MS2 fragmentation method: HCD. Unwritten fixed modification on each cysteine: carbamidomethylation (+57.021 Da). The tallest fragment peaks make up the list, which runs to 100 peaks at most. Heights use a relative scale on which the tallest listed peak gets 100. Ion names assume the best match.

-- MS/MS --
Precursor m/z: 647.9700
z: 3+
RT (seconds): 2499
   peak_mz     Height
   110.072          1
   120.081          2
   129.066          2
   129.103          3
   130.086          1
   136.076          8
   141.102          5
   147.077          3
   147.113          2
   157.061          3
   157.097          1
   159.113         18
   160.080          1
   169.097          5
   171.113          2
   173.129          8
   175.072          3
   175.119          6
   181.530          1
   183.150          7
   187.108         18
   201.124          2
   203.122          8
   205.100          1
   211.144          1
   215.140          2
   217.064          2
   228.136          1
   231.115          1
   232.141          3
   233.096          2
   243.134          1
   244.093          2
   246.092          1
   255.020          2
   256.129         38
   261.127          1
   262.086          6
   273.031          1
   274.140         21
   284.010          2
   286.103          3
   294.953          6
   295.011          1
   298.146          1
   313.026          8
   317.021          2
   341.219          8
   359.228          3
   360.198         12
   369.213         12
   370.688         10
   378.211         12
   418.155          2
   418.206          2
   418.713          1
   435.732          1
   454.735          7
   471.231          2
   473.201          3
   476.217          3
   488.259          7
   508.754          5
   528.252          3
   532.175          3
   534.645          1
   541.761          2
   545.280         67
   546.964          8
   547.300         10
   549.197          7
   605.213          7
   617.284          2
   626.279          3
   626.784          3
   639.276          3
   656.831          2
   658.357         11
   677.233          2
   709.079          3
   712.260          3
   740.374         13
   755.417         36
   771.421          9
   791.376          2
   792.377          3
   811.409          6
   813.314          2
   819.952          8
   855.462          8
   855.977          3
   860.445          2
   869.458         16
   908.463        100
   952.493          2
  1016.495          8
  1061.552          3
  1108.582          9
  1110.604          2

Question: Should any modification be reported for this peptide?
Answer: Yes. The peptide carries the following: oxidation on M9.

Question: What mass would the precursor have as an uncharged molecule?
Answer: Subtract 1.00728 from the m/z and multiply the result by 3: 1940.888 Da.

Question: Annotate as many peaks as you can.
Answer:
- 175.119: y1 +R
- 232.141: y2 +G
- 360.198: y4 +GA
- 488.259: y5 +Q
- 545.280: y6 +G
- 658.357: y7 +I
- 755.417: y8 +P
- 378.211: y8++
- 869.458: y9 +N
- 1016.495: y10 +M[+15.9949]
- 508.754: y10++
- 175.072: b2 +SS
- 418.155: b4 +EN
- 549.197: b5 +M
- 712.260: b6 +Y
- 813.314: b7 +T
- 471.231: y5-NH3
- 528.252: y6-NH3
- 952.493: y10-CH4SO
- 157.061: b2-H2O
- 286.103: b3-H2O
- 532.175: b5-NH3
- 147.077: a2
- 476.217: int(TIM[+15.9949]N)
- 136.076: Y immonium

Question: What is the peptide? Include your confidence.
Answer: SSENMYTIM[+15.9949]NPIGQGAGR
Estimated confidence: strong
Competing matches: none

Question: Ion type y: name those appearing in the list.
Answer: y1, y2, y4, y5, y6, y7, y8, y9 and y10.